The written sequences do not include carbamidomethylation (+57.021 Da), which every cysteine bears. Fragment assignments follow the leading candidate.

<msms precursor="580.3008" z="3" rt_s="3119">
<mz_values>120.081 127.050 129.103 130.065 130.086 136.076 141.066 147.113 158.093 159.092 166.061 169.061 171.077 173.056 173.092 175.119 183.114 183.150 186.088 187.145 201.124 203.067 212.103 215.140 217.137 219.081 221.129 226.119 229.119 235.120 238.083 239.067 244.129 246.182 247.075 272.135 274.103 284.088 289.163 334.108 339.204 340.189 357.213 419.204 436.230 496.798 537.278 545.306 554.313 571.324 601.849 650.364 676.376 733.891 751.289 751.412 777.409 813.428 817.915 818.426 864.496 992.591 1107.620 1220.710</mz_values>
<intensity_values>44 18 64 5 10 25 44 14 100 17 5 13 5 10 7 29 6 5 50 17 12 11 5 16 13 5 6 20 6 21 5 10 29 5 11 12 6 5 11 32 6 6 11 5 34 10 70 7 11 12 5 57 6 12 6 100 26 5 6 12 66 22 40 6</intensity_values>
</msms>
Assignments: y6 = 751.41; a2 = 158.09; y4 = 537.28; y7 = 864.50; y5 = 650.36; b2 = 186.09; immonium F = 120.08; y9 = 1107.62; y3 = 436.23; internal-SDM = 334.11; internal-DK = 244.13; y1 = 175.12; y13++ = 777.41; y8 = 992.59; internal-LT-CO = 187.15; internal-LT = 215.14; b2-NH3 = 169.06; y12++ = 733.89; y2-NH3 = 272.14; internal-ID-CO = 201.12; internal-IDK = 357.21; y9++ = 554.31; internal-SD = 203.07; internal-DM = 247.08; y2 = 289.16; y8++ = 496.80; y9-H2O++ = 545.31; y11++ = 676.38; y10 = 1220.71; internal-ID = 229.12; internal-ASD = 274.10; y10-H2O++ = 601.85; internal-DM-CO = 219.08; y3-NH3 = 419.20
Putative peptide: NASDMIDKLTLTFNR
Match confidence: very strong
Mods: none; Calculated mass: 1737.8720 Da; Intensity explained: 70%; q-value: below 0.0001; Precursor neutral mass: 1737.881 Da

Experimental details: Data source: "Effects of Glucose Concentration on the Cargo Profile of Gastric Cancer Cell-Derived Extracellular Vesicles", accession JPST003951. This one is from Mus musculus. Experimental condition: strain: GAN-KP gastric cancer cells; material: extracellular vesicles from conditioned medium. Digestion was done with trypsin. These spectra were measured on Q Exactive.